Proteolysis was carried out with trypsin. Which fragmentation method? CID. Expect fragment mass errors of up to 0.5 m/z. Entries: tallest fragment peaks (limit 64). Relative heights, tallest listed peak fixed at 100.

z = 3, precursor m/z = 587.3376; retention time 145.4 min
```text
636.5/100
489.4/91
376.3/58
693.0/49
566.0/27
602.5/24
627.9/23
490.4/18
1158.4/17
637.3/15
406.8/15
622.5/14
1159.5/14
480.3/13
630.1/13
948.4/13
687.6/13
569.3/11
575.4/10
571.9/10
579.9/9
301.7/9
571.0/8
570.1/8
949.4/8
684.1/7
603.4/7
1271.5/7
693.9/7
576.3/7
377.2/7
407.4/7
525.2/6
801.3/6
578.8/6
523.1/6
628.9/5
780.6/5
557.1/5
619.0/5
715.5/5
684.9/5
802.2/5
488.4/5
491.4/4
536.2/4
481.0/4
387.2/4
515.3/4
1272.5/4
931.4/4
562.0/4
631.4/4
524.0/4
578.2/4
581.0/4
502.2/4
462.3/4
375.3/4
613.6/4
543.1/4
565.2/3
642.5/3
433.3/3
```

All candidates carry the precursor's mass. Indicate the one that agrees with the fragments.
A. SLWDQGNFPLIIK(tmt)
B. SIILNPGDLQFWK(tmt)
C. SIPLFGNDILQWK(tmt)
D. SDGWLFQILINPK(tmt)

A
How many b and y ions does each candidate match? 17 for A, 3 for B, 3 for C and 2 for D.

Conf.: confident
Identified fragments: y3 2+ 301.7, y1 376.3, y1 13C 377.2, b3 387.2, y5 2+ 406.8, y6 2+ 480.3, y2 489.4, y2 13C 490.4, b4 502.2, y8 2+ 566.0, b10-H2O 2+ 571.0, b10 2+ 579.9, y3 602.5, y3 13C 603.4, y9 2+ 630.1, b11 2+ 636.5, y10 2+ 687.6, b12 2+ 693.0, y4 715.5, y11 2+ 780.6, b7 801.3, b8 948.4, b8 13C 949.4, b10 1158.4, b10 13C 1159.5, b11 1271.5, b11 13C 1272.5